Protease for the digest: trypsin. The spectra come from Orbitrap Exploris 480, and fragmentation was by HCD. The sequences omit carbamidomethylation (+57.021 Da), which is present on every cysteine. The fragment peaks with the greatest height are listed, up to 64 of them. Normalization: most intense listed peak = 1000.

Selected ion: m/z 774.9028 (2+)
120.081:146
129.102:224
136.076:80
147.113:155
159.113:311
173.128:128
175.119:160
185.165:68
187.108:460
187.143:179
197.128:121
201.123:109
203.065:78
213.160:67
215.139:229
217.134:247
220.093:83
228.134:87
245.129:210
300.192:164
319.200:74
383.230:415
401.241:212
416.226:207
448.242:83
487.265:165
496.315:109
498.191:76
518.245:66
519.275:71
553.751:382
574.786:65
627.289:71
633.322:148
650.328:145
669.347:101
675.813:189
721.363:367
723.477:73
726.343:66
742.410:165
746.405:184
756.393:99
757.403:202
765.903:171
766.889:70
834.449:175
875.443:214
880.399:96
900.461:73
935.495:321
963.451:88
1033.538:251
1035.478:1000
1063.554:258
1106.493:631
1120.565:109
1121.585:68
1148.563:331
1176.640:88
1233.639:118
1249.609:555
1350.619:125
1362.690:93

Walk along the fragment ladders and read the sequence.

Precursor at m/z 774.9028 and 2+, hence neutral mass 1547.791 Da.

We read the y series from the C-terminus, starting from water plus a proton (19.018):
y1 147.113: +128.095 = K
y3 319.200: +172.087 = a gap consistent with A + T
y4 448.242: +129.042 = E
y5 519.275: +71.033 = A
y6 633.322: +114.047 = N
y7 746.405: +113.083 = L/I
y8 875.443: +129.038 = E
y9 1035.478: +160.035 = C(+57.02)
y10 1148.563: +113.085 = L/I
y11 1249.609: +101.046 = T
y12 1362.690: +113.081 = L/I
Last y -> MH+ (whole peptide): 186.11 = a gap consistent with S + V

The b series goes from the N-terminus, and its starting value is a proton (1.007):
b2 187.108: +186.101 = a gap consistent with S + V
b3 300.192: +113.084 = L/I
b4 401.241: +101.049 = T

Partial sequence: [186.101 Da]LTLCELNAE[172.087 Da]K. L = Leu or Ile.

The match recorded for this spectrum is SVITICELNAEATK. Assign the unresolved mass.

- SV: calculated 186.100, observed 186.101
- AT: calculated 172.085, observed 172.087
The whole peptide comes to 1547.787 Da, against 1547.791 measured.

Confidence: high
Interpreted peaks: 147.113 y(1), 319.200 y(3), 448.242 y(4), 519.275 y(5), 633.322 y(6), 746.405 y(7), 875.443 y(8), 1035.478 y(9), 518.245 y(9)++, 1148.563 y(10), 574.786 y(10)++, 1249.609 y(11), 1362.690 y(12), 187.108 b(2), 300.192 b(3), 401.241 b(4), 129.102 y(1)-H2O, 383.230 b(4)-H2O, 496.315 b(5)-H2O, 159.113 a(2), 765.903 prec-H2O++, 185.165 VI-CO internal, 187.143 IT-CO internal, 197.128 IT-H2O internal, 213.160 VI internal, 215.139 IT internal, 228.134 LN internal